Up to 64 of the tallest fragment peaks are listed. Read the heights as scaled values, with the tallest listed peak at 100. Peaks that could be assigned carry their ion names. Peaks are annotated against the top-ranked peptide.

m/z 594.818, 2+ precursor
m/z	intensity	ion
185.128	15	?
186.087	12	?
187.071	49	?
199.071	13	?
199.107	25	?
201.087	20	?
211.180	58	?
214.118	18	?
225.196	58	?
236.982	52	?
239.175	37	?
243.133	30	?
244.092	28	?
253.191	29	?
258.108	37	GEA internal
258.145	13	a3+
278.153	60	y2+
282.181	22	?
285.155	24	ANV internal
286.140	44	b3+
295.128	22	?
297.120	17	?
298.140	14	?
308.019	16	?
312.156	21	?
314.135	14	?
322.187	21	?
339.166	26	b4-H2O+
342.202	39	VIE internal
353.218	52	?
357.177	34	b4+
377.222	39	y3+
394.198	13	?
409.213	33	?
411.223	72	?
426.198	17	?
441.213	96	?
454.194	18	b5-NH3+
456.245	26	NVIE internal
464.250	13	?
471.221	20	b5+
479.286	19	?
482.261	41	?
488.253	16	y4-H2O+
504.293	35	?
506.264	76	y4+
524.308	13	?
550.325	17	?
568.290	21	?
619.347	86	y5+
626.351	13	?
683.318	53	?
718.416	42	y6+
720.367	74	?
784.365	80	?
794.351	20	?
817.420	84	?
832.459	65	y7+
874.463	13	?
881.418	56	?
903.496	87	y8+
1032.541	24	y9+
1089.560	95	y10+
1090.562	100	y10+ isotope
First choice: VGEANVIEVMK
Conf.: 99%
Mods: none | Calculated mass: 1187.6220 Da | Matched intensity: 41% | Backbone bonds with an ion: 9 of 10 | Source protein: Phosphoglucomutase/phosphomannomutase family protein (CT0260, Q8KFR2) | Neutral mass: 1187.621 Da

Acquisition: Material from Chlorobaculum tepidum TLS was analysed. Recorded for this sample: material: whole cell lysate; time: 40 hours post incubation. The protease used was trypsin. How were the ions fragmented? By HCD.